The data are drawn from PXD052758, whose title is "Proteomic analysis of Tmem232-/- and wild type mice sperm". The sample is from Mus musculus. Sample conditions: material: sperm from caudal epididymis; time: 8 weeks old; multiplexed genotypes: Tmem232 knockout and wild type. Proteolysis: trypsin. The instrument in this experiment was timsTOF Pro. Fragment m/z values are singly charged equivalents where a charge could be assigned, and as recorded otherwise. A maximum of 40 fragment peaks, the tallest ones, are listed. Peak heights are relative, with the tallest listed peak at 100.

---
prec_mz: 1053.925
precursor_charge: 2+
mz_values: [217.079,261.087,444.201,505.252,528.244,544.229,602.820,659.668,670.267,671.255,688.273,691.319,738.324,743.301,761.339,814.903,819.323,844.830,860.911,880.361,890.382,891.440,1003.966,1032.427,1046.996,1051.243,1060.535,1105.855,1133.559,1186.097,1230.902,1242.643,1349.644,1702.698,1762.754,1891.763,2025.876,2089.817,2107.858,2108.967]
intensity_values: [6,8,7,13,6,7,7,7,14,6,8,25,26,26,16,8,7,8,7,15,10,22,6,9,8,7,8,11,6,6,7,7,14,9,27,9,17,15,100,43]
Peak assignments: 738.324: y(6), 1702.698: y(14), 880.361: y(15)(2+), 217.079: b(2), 688.273: b(6), 819.323: b(7), 670.267: b(6)-H2O
Candidates: {"SEMGPWMENYSGPYGDMR": 0.90}
PTMs: none
Molecular formula: C90H127N23O30S3
Intensity explained: 15%
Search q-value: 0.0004
Source protein: Androgen receptor (Ar, P19091)
Position in protein: 501-518
Organism: Mus musculus
Neutral mass: 2105.835 Da